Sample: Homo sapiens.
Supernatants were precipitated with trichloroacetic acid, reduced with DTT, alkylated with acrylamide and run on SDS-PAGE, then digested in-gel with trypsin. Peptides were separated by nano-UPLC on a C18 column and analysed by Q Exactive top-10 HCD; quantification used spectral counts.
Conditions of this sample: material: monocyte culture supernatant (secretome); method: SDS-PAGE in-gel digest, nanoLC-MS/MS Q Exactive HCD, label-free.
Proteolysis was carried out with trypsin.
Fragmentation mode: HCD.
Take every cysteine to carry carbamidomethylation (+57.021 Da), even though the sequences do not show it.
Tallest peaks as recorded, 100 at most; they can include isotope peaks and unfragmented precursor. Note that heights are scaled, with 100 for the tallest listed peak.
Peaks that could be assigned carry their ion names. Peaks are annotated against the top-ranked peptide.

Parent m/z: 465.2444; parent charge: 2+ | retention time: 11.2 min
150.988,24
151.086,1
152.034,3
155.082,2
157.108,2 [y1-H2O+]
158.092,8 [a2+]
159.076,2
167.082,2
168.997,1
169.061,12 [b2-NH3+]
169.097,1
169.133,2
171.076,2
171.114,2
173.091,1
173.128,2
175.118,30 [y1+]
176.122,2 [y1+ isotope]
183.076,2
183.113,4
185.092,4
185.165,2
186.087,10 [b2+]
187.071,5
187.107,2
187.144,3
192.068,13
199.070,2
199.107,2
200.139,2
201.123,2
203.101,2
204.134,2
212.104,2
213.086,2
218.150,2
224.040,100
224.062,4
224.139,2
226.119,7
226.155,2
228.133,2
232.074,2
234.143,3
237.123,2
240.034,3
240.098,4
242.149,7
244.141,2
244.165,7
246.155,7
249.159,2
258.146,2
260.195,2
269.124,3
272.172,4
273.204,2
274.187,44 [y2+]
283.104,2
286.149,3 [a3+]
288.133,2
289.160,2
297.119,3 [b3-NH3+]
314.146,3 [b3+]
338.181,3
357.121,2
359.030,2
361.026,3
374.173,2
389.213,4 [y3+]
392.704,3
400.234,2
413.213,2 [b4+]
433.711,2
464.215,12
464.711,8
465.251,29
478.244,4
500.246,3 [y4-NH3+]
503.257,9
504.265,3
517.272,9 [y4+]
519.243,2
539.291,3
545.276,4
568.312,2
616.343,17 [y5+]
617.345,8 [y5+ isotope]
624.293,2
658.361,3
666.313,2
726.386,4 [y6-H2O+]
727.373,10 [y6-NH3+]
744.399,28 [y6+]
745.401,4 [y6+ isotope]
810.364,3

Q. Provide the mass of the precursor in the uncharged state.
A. In daltons, 928.474, from (m/z − 1.00728) × 2.

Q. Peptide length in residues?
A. It contains 8 residues.

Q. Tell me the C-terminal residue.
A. R, arginine.

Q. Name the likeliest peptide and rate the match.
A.
  GQQVQDVR 99%

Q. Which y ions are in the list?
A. y1, y2, y3, y4, y5 and y6.